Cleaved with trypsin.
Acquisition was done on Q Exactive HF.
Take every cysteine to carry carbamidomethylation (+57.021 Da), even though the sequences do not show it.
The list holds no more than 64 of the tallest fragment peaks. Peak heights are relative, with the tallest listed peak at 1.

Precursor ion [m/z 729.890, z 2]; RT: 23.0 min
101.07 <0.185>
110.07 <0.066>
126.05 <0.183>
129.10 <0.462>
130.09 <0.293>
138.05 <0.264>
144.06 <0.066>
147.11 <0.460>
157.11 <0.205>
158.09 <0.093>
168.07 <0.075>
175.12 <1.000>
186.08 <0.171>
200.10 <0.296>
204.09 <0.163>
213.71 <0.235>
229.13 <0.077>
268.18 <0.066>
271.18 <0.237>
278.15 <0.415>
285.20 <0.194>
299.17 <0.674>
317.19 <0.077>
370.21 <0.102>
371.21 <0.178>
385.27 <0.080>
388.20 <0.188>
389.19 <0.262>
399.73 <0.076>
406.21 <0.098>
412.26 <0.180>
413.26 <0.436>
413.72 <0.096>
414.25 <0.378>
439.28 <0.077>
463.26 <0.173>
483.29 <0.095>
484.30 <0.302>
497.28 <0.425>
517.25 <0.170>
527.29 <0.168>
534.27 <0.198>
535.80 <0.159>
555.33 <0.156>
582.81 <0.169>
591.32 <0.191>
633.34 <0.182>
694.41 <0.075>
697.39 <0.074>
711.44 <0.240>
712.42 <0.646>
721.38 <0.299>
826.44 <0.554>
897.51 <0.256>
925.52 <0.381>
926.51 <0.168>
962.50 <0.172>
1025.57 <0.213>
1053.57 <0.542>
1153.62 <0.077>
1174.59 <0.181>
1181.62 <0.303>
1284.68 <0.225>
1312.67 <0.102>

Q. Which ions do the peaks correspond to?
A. 826.44 (b7) | 1053.57 (b9) | 129.10 (y1-H2O) | 147.11 (y1) | 497.28 (b4) | 278.15 (y2) | 925.52 (b8) | 1181.62 (b10) | 721.38 (p-NH3²⁺) | 130.09 (y1-NH3) | 389.19 (y3-NH3) | 897.51 (a8) | 1284.68 (y11-H2O) | 1025.57 (a9) | 534.27 (y4) | 285.20 (b2) | 591.32 (b10²⁺) | 388.20 (y3-H2O) | 101.07 (imm(Q)) | 633.34 (y5) | 1174.59 (y10) | 463.26 (b8²⁺) | 962.50 (y8) | 517.25 (y4-NH3) | 582.81 (b10-NH3²⁺) | 527.29 (b9²⁺) | 1312.67 (b11) | 406.21 (y3) | 413.72 (b7²⁺) | 1153.62 (a10) | 697.39 (b6) | 268.18 (b2-NH3)

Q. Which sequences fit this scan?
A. RKPDSIEVQQMK - confident

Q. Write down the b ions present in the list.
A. b2, b4, b6, b7, b8, b9, b10 and b11.

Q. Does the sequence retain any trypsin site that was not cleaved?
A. Cleavage was missed after R1, for a total of 1.

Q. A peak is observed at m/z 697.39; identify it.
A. m/z 697.39 is b6: the first 6 residues (RKPDSI), charge 1+.

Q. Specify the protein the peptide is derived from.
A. FERM domain-containing protein (DPMN_055454, A0A9D4CQT9), residues 295 to 306.